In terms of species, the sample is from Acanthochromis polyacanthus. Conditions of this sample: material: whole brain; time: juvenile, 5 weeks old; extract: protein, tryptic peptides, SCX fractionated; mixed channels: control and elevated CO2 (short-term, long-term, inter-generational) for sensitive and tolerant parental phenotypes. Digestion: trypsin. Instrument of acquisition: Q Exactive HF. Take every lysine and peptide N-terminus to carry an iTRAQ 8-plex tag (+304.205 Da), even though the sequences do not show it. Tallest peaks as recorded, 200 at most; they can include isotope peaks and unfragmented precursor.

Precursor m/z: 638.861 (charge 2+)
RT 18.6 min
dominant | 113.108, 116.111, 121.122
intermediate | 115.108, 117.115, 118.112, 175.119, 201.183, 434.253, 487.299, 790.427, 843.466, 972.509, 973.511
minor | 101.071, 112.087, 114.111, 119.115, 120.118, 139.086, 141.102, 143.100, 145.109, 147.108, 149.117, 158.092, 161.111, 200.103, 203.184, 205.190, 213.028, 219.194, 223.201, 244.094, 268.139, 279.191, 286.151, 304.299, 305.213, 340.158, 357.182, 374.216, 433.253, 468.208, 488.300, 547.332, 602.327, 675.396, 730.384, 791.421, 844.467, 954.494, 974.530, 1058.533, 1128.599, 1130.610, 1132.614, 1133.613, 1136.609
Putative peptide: ELQDIAQR (very high, 99%)
Mods: only the fixed ones
Formula: C47[13C]7H93N16[15N]O18
Share of listed intensity explained: 75%
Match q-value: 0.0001
Source protein: Fructose-bisphosphate aldolase (A0A3Q1ERN4)
Residues: 15-22
Observed mass: 1275.707 Da
Order taken from the database: none
Explained peaks: y1+ +R at 175.119, y3+ +AQ at 374.216, y4+ +I at 487.299, y5+ +D at 602.327, y6+ +Q at 730.384, y7+ +L at 843.466, b1+ +E at 434.253, b2+ +L at 547.332, b3+ +Q at 675.396, b4+ +D at 790.427, b6+ +IA at 974.530, y1-NH3+ at 158.092, y2-NH3+ at 286.151, y3-NH3+ at 357.182, int(AQ) at 200.103, int(QD) at 244.094, imm(Q) at 101.071, imm(R-NH3) at 112.087, cleaved tag at 305.213, reporter ion at 113.108, reporter ion at 114.111, reporter ion at 115.108, reporter ion at 116.111, reporter ion at 117.115, reporter ion at 118.112, reporter ion at 119.115, reporter ion at 120.118, reporter ion at 121.122, y4+ M+1 at 488.300, y7+ M+1 at 844.467